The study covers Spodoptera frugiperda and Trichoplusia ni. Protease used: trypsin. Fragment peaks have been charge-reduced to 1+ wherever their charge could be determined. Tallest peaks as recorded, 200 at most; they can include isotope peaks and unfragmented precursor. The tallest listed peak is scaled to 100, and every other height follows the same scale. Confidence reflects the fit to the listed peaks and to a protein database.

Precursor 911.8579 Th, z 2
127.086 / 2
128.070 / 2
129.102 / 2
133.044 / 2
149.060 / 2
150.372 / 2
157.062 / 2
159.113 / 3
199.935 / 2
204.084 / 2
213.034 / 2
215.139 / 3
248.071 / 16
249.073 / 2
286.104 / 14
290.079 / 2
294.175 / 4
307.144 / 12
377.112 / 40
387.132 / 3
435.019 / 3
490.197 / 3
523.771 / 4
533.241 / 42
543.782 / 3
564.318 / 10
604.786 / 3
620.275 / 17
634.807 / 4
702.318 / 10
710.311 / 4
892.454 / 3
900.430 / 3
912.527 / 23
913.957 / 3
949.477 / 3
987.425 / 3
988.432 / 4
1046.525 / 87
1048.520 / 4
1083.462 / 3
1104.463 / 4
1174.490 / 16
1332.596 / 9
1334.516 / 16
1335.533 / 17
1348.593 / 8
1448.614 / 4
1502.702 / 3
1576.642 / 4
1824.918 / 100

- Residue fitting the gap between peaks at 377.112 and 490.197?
  Delta = 113.085; match: leucine or isoleucine (L/I) (residue mass 113.084).

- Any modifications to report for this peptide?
  Yes, specifically carbamidomethylation on C2, carbamidomethylation on C5 and carbamidomethylation on C14.

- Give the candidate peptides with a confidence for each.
  #1 SC(cam)EIC(cam)ADGYFSPEC(cam)K (prob. 0.99)

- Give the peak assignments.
  y1-H2O = 129.102, imm(C(cam)) = 133.044, b2 = 248.071, b2 M+1 = 249.073, y2 = 307.144, b3 = 377.112, int PEC(cam) = 387.132, b4 = 490.197, y4 = 533.241, y5 = 620.275, y8 = 987.425

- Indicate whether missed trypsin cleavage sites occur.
  Count: 0.